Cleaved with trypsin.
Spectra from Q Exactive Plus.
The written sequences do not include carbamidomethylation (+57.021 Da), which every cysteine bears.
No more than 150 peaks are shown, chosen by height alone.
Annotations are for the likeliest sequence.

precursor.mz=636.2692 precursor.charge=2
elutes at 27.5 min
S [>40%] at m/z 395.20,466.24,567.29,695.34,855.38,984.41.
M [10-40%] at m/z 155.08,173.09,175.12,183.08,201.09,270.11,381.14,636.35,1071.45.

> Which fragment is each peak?
855.38 is y7 | 695.34 is y6 | 567.29 is y5 | 466.24 is y4 | 984.41 is y8 | 395.20 is y3 | 173.09 is a2 | 1071.45 is y9 | 201.09 is b2 | 183.08 is b2-H2O | 175.12 is y1 | 270.11 is b3-H2O

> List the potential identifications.
EASECQTAGYR
P(correct): 0.99

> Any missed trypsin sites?
No missed sites.

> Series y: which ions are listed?
y1, y3, y4, y5, y6, y7, y8 and y9.

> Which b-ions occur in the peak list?
b2.